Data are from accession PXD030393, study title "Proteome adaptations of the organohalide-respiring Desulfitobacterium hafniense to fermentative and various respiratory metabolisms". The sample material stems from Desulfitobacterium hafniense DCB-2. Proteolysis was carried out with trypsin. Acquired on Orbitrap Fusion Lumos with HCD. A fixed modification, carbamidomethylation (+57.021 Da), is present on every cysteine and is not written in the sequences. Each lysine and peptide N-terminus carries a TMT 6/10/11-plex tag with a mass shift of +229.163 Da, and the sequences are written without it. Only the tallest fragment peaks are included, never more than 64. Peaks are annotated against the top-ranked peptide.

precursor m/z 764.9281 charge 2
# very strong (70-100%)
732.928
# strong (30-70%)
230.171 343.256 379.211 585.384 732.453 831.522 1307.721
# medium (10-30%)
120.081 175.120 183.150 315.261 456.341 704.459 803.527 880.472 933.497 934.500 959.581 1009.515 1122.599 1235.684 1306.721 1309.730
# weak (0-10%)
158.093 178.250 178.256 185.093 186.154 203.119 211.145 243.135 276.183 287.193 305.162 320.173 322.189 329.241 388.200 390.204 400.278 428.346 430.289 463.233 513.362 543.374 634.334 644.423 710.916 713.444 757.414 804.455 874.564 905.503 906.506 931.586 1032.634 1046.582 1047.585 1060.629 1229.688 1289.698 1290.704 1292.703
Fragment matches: 732.93 parent-64^2+, 230.17 whole tag, 732.45 b4, 343.26 b1, 831.52 b5, 585.38 b3, 1122.60 y9-64, 315.26 a1, 1009.52 y8-64, 456.34 b2, 880.47 y7-64, 175.12 y1, 803.53 a5, 959.58 b6, 704.46 a4, 120.08 immonium F, 305.16 y2-17, 322.19 y2, 158.09 y1-17, 428.35 a2, 1060.63 b7, 634.33 y5-64, 1032.63 a7, 931.59 a6, 390.20 int(IEF)
Candidates:
#1 LIEFVQTM[Oxidation]FR, firm
Molecular formula: C68[13C]4H114N15[15N]O18S | From protein: Transcriptional regulator, GntR family (Dhaf_0194, B8FZH9) | Taxon: Desulfitobacterium hafniense | Neutral mass: 1527.842 Da | Residues the ladder does not order: none